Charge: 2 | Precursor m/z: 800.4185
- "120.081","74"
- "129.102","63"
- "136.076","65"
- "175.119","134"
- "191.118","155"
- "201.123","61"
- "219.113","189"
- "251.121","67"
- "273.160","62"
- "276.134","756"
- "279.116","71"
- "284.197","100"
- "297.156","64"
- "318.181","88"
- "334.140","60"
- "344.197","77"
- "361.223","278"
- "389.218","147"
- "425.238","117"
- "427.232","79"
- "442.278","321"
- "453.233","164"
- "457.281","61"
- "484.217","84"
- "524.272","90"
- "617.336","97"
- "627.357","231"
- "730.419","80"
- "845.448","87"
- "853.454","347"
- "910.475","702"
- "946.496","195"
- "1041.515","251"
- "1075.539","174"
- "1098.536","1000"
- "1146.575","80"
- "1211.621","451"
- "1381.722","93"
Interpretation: AFGLLGMGPEGQPLGR [99%]
Mods: none
Formula: C71H114N20O20S
Precursor error: -0.9 ppm
Backbone bonds with an ion: 10 of 15
Precursor neutral mass: 1598.822 Da
Order taken from the database: A1-F2, P9-E10, G11-Q12, P13-G15
Matched peaks:
* 175.119 = y_1 +R
* 442.278 = y_4 +PLG
* 627.357 = y_6 +GQ
* 853.454 = y_8 +PE
* 427.232 = y_8^2
* 910.475 = y_9 +G
* 1041.515 = y_10 +M
* 1098.536 = y_11 +G
* 1211.621 = y_12 +L
* 1381.722 = y_14 +GL
* 219.113 = b_2 +AF
* 276.134 = b_3 +G
* 389.218 = b_4 +L
* 191.118 = a_2
* 361.223 = a_4
* 284.197 = GLL internal
* 318.181 = FGL internal
* 120.081 = imm F

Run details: Derived from Homo sapiens. The sample: clinical group: histologically normal; time: adult; material: monocytes; extract: basic reversed-phase peptide fractionation; method: basic reversed-phase fractionation, LTQ Orbitrap Elite; fraction: 05. Acquired with HCD fragmentation.